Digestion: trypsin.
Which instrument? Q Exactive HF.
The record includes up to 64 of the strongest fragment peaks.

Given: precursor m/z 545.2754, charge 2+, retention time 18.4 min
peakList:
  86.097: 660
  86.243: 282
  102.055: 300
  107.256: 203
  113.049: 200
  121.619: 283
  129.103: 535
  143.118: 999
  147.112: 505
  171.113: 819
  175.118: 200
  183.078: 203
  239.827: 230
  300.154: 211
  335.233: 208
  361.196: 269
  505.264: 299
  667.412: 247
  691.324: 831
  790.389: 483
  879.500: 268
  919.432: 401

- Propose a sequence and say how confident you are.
  1) GIEVGESAAEK (prob. 99%)

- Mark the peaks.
  - 86.097: immonium L/I
- 102.055: immonium E
- 129.103: y_1-H2O
- 143.118: a_2
- 147.112: y_1
- 171.113: b_2
- 300.154: b_3
- 505.264: y_5
- 691.324: y_7
- 790.389: y_8
- 919.432: y_9

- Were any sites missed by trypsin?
  It has none.

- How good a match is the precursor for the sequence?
  Using the theoretical m/z of 545.2748, one obtains an error of +1.2 ppm.

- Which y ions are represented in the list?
  y1, y5, y7, y8 and y9.

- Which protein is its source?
  LEA domain protein (ASPBRDRAFT_117972, A0A1L9UWK3), residues 66 to 76.